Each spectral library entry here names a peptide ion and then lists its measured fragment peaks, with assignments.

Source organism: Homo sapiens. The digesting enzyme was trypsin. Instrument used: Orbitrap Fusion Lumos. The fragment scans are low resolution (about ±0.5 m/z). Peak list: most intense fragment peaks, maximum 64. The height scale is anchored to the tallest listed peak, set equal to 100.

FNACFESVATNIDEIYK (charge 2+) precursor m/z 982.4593
120.25 <30.96>;
129.11 <22.23> (y1-H2O);
130.15 <13.73>;
136.04 <17.71> (Y immonium);
147.04 <22.16> (y1);
158.07 <12.27>;
175.01 <24.35>;
186.04 <23.17>;
187.08 <11.46>;
199.03 <10.80>;
200.09 <10.68>;
216.26 <11.10>;
217.15 <24.73>;
223.10 <12.61>;
227.10 <13.27>;
228.15 <11.44>;
234.05 <14.79> (a2);
245.13 <30.66> (b2-NH3);
262.14 <100.00> (b2);
263.10 <18.29>;
277.06 <20.07>;
288.16 <18.24>;
289.13 <14.73>;
310.20 <37.04> (y2);
333.13 <49.95> (b3);
343.15 <14.00>;
358.13 <18.32>;
385.19 <11.09>;
391.10 <23.30>;
400.19 <12.04>;
418.21 <13.89> (b4-H2O);
419.12 <24.48> (b4-NH3);
423.20 <15.32> (y3);
436.15 <28.54> (b4);
444.27 <12.79>;
472.27 <13.38>;
502.22 <10.61>;
548.21 <11.57>;
552.26 <27.08> (y4);
555.14 <10.85> (a5);
566.17 <11.68> (b5-NH3);
573.18 <12.04>;
586.29 <15.47>;
627.23 <12.07>;
644.37 <14.64>;
667.34 <31.74> (y5);
780.42 <13.85> (y6);
781.35 <10.76>;
894.44 <12.82> (y7);
995.43 <40.38> (y8);
996.47 <22.71> (y8 M+1);
1060.71 <24.19>;
1066.53 <64.84> (y9);
1067.46 <38.60> (y9 M+1);
1068.49 <14.26>;
1165.53 <18.92> (y10);
1166.58 <15.04> (y10 M+1);
1252.57 <37.62> (y11);
1253.57 <33.01> (y11 M+1);
1254.64 <11.30>;
1325.63 <14.70>;
1381.58 <20.20> (y12);
1382.65 <14.01> (y12 M+1);
1529.75 <14.16>
Conf.: 0.99